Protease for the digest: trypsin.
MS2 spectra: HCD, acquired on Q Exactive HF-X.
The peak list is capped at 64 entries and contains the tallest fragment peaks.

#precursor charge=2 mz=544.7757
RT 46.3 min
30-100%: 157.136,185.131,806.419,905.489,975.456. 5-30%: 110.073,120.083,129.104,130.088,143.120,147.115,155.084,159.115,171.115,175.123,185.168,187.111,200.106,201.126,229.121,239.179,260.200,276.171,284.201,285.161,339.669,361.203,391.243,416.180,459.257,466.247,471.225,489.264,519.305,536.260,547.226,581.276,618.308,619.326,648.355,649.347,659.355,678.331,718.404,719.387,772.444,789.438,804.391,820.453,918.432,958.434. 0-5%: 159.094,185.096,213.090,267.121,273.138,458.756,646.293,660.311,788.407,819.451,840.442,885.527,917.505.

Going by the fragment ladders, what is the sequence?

The precursor ion (m/z 544.7757, charge 2+) has a neutral mass of 1087.537 Da.

y ladder, starting at 19.018 for water plus a proton, read from the C-terminus:
y1 175.123: +156.105 = R
y2 361.203: +186.080 = W
y3 489.264: +128.061 = Q
y4 618.308: +129.044 = E
y5 804.391: +186.083 = W
y6 918.432: +114.041 = N
y7 975.456: +57.024 = G
The gap from the last y ion to the whole peptide (MH+) is 113.09, which corresponds to L/I

The b ions, taken from the N-terminus, build up from a proton (1.007):
b2 171.115: +170.108 = a mass that would fit A + V, or G + L/I
b3 285.161: +114.046 = N

Peptide match IGNWEQWR; calc. mass 1087.520 Da. These steps cannot tell L from I.

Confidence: 0.99
Identified fragments: 143.12 is a(2) | 159.09 is immonium W | 171.12 is b(2) | 175.12 is y(1) | 285.16 is b(3) | 361.20 is y(2) | 489.26 is y(3) | 536.26 is precursor-NH3(2+) | 618.31 is y(4) | 804.39 is y(5) | 918.43 is y(6) | 958.43 is y(7)-NH3 | 975.46 is y(7)
Probably mixed in: ALVSAEQMLK, 2+, precursor 545.31. Ions: 147.12 is y(1) | 185.13 is b(2) | 260.20 is y(2) | 284.20 is b(3) | 391.24 is y(3) | 519.31 is y(4) | 719.39 is y(6) | 806.42 is y(7) | 905.49 is y(8)